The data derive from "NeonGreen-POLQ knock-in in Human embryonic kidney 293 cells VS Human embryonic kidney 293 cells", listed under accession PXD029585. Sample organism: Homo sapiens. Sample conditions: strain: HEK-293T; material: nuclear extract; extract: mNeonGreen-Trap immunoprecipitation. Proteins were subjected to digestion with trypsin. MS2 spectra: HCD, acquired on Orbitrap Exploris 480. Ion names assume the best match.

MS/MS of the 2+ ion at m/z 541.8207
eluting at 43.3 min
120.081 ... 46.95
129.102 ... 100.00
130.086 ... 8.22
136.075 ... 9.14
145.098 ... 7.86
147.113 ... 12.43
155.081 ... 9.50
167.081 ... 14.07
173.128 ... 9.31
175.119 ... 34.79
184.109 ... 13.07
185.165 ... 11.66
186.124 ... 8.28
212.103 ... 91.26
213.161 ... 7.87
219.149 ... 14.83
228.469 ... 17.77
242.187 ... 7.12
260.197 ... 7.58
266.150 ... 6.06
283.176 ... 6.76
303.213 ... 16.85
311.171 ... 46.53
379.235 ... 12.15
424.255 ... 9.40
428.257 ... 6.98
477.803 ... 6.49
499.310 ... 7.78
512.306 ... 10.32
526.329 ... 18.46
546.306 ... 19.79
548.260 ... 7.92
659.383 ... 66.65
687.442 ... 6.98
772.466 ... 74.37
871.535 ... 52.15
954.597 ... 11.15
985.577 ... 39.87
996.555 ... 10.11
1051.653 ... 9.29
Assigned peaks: 175.119 [y(1)], 303.213 [y(2)], 659.383 [y(5)], 772.466 [y(6)], 871.535 [y(7)], 985.577 [y(8)], 212.103 [b(2)], 311.171 [b(3)], 424.255 [b(4)], 184.109 [a(2)], 283.176 [a(3)], 185.165 [int(VI-CO)], 213.161 [int(VI)]
Possible sequences:
- PNVIINEKR [99%]
Chemical formula: C47H83N15O14
Calculated mass: 1081.6244 Da
Precursor mass error: +2.3 ppm
Cleavages seen: 6 of 8
Taxon: Homo sapiens
Observed mass: 1081.627 Da
Termini: one end was not made by the enzyme